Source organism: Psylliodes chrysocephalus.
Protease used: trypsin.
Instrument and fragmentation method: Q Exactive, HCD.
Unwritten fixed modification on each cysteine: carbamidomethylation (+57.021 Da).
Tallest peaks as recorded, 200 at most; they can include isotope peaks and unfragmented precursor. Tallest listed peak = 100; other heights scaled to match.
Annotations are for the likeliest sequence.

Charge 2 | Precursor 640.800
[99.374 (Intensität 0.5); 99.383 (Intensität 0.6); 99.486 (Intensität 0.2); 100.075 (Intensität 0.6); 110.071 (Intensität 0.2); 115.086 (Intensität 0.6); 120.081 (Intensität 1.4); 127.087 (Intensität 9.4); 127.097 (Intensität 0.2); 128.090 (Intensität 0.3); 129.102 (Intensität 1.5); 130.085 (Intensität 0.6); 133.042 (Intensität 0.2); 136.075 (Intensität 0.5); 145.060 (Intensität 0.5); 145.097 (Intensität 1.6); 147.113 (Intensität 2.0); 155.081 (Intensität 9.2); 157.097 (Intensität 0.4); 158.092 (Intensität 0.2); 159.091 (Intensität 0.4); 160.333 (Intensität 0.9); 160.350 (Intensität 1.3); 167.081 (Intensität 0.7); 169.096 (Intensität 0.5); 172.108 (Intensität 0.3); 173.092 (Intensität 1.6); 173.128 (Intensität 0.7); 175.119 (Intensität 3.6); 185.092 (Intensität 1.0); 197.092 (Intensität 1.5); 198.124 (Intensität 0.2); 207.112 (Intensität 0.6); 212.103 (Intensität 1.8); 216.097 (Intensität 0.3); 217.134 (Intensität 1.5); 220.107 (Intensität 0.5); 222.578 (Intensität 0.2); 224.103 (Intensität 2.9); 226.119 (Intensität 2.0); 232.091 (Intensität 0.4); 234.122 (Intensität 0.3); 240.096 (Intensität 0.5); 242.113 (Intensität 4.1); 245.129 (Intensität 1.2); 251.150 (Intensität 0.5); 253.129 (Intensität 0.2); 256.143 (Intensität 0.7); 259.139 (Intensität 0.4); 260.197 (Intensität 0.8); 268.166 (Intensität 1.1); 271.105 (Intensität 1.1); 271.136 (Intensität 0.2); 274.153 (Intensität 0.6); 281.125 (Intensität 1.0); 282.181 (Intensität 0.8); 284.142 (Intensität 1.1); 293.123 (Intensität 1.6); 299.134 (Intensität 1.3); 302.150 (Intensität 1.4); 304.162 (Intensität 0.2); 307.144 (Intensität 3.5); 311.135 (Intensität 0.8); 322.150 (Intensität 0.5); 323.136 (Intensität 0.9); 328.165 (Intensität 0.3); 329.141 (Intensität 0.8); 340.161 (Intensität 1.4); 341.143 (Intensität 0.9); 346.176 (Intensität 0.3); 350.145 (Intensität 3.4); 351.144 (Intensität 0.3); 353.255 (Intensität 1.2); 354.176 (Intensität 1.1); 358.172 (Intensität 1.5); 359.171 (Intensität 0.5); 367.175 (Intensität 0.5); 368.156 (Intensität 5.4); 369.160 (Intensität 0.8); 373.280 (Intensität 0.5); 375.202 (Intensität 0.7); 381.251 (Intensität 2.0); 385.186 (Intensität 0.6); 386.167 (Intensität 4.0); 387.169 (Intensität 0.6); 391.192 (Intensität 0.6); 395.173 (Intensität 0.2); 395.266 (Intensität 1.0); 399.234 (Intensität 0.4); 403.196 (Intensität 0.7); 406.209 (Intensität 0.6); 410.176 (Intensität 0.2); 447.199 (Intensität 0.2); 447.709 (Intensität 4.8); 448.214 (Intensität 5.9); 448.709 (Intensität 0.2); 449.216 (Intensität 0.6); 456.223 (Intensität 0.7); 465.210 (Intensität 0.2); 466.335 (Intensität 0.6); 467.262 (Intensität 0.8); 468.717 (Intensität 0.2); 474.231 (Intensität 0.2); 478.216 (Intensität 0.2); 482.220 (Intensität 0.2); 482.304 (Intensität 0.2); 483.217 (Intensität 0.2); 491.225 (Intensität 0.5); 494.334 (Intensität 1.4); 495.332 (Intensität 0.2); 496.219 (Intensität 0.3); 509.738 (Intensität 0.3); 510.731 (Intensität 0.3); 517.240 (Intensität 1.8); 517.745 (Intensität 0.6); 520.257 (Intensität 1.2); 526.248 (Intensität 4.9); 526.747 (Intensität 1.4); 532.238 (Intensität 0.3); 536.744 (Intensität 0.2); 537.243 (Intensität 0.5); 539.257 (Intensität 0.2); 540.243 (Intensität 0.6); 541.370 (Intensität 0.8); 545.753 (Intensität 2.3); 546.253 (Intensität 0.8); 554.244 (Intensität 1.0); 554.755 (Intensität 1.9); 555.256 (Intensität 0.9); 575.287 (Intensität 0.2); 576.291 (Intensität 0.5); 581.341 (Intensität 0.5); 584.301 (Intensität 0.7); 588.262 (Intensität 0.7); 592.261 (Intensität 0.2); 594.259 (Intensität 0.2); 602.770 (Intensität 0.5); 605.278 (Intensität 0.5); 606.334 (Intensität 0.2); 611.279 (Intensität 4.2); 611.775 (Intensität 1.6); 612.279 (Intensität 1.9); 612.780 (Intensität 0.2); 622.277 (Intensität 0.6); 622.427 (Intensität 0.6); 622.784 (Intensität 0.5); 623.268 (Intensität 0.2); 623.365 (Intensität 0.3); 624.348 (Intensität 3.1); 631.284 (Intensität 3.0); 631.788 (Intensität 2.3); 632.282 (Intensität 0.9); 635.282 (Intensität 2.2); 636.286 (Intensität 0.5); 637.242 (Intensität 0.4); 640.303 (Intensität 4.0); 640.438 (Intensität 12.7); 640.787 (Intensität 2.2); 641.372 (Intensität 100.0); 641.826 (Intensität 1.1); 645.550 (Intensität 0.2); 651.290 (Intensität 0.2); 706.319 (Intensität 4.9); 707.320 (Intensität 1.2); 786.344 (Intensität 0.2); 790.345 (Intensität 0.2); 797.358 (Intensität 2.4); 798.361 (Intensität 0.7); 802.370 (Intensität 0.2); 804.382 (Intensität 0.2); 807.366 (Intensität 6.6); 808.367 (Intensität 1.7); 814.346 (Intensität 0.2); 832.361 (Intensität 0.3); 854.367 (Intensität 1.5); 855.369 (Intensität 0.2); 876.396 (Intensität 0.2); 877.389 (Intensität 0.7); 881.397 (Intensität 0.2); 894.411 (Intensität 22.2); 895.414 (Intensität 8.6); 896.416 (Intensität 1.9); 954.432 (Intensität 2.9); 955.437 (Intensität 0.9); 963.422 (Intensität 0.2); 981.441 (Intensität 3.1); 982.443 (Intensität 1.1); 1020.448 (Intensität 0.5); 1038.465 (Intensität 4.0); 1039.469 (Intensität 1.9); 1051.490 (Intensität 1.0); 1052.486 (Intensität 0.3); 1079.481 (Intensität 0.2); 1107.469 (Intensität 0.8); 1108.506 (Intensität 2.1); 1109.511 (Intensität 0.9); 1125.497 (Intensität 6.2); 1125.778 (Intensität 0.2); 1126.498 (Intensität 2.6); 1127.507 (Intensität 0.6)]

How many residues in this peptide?
Residue count: 12.

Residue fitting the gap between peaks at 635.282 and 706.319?
Gap 71.037: alanine (A), residue mass 71.037.

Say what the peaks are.
mz,ion
155.08,b2-H2O
807.37,y7
706.32,y6
526.25,y9 2+
307.14,y2
954.43,y8
545.75,y10-H2O 2+
635.28,y5
1108.51,y10
147.11,y1
554.76,y10 2+
517.24,y9-H2O 2+
212.10,b3-H2O
808.37,y7 13C
145.10,a2
173.09,b2
129.10,y1-H2O
120.08,immonium F
526.75,y9 2+ 13C
302.15,int GPF
520.26,y4
707.32,y6 13C
1051.49,y9
955.44,y8 13C
1109.51,y10 13C
555.26,y10 2+ 13C
546.25,y10-H2O 2+ 13C
403.20,int TGPF
456.22,b5-H2O
406.21,y3
130.09,y1-NH3
517.75,y9-H2O 2+ 13C
605.28,y11 2+
636.29,y5 13C
346.18,int PFT
532.24,int PFTAD
328.17,int PFT-H2O
1052.49,y9 13C
790.35,y7-NH3
133.04,immonium C(cam)
474.23,b5
575.29,b6
468.72,y8-H2O 2+

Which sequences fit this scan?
{"ATGPFTADNVCK": "99%"}

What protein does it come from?
Apolipophorin (PSYICH_LOCUS3168, A0A9P0CET2), residues 3328 to 3339.

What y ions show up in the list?
y1, y2, y3, y4, y5, y6, y7, y8, y9, y10 and y11.

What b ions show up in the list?
b2, b5 and b6.

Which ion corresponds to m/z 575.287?
What appears at m/z 575.287 is b6, namely the first 6 residues (ATGPFT), charge 1+.